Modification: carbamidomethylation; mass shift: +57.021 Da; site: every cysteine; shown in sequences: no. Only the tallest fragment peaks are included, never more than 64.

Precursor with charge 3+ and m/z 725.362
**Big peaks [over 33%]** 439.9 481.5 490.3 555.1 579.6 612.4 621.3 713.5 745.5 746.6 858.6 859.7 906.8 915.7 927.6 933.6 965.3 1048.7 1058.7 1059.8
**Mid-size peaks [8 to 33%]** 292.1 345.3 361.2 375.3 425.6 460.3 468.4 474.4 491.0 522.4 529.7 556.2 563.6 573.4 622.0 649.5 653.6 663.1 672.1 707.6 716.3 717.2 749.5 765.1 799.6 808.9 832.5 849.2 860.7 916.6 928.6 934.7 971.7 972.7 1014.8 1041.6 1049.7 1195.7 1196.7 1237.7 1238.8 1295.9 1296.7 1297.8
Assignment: RVEAVGHETFDTDASVDVVK
How sure: 0.99
Modifications: none
Share of listed intensity explained: 43%
Backbone bonds with an ion: 13 of 19
Protein match: Uncharacterized protein (NWMN_0347, A0A0H3K6W6)
Residues: 172-191
Observed mass: 2173.064 Da
Residues whose order the peaks leave open: R1-G6, S15-V16
Peak assignments:
345.3  y3
375.3  b7(2+)
439.9  b8(2+)
460.3  y4
490.3  b9(2+)
612.4  b6
621.3  b11(2+)
663.1  b12-18(2+)
672.1  b12(2+)
713.5  y13(2+)
717.2  y7
749.5  b7
765.1  b14(2+)
799.6  b15-18(2+)
832.5  y8
849.2  b16-18(2+)
915.7  b17(2+)
933.6  y9
965.3  b18(2+)
1014.8  b19(2+)
1048.7  y10
1049.7  y10 13C
1195.7  y11
1196.7  y11 13C
1296.7  y12
1297.8  y12 13C

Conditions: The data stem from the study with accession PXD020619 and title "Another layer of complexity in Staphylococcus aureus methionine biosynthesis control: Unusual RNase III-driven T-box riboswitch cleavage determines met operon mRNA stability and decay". organism=Staphylococcus aureus subsp. aureus str. Newman. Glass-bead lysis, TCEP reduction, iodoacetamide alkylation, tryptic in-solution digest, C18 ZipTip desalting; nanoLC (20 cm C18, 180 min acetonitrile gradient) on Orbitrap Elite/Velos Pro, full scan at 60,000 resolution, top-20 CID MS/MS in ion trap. Experimental condition: strain: Newman; material: cells; medium: chemically defined medium without methionine; treatment: methionine addition after methionine deprivation; dose: 10 mM methionine. Proteins were subjected to digestion with trypsin. Fragment masses are of low resolution, good to about 0.5 m/z.